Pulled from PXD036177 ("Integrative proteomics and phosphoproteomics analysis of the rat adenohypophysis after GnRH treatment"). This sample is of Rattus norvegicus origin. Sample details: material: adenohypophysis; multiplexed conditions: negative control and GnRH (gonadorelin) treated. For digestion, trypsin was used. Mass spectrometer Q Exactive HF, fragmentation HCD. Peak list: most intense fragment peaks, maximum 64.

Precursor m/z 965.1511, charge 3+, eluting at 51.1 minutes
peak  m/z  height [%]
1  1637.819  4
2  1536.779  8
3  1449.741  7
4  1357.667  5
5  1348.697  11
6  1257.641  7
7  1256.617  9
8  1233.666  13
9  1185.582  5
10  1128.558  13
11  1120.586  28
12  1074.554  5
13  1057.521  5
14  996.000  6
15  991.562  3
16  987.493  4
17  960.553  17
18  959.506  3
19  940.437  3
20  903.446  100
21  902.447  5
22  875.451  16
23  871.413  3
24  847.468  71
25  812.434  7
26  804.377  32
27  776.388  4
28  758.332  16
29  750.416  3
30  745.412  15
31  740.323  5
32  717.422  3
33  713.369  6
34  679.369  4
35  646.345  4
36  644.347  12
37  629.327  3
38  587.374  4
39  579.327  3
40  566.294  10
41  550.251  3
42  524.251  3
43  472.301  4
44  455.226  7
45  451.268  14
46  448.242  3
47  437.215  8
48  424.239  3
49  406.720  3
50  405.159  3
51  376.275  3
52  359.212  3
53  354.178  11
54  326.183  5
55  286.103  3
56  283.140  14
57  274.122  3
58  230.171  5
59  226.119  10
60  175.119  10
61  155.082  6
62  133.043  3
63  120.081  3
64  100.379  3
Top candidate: [TMT6plex]-EIGDC[Carbamidomethyl]VPGAGATSTDLC[Carbamidomethyl]LPALDYLR
Est. probability: 99%
PTMs: a TMT 6/10/11-plex tag on the N-terminus, carbamidomethylation on C5 and carbamidomethylation on C17 | Chemical formula: C121[13C]4H202N31[15N]O42S2 | Theoretical neutral mass: 2892.4200 Da | Share of listed intensity explained: 77% | Backbone bonds with an ion: 20 of 24 | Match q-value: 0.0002 | Neutral mass: 2892.431 Da | Residues the ladder does not order: G3-D4, P7-G8, A20-L21, Y23-L24
Peak labels: 903.45 -> b6, 847.47 -> y7, 804.38 -> b5, 1120.59 -> y9, 960.55 -> y8, 875.45 -> a6, 283.14 -> int. PGAG, 451.27 -> y3, 1233.67 -> y10, 1128.56 -> b9, 644.35 -> b4, 1348.70 -> y11, 354.18 -> int. PGAGA, 566.29 -> y4, 226.12 -> int. PGA, 175.12 -> y1, 1256.62 -> b11, 1536.78 -> y13, 1449.74 -> y12, 455.23 -> int. PGAGAT, 155.08 -> int. PG, 996.00 -> y19(2+), 1357.67 -> b12, 1185.58 -> b10, 230.17 -> tag ion, 1057.52 -> b8, 1637.82 -> y14, 987.49 -> y19-NH3(2+), 472.30 -> b2, 750.42 -> y6, 424.24 -> y7(2+), 274.12 -> int. LC[Carbamidomethyl], 359.21 -> b1, 133.04 -> imm C(cam)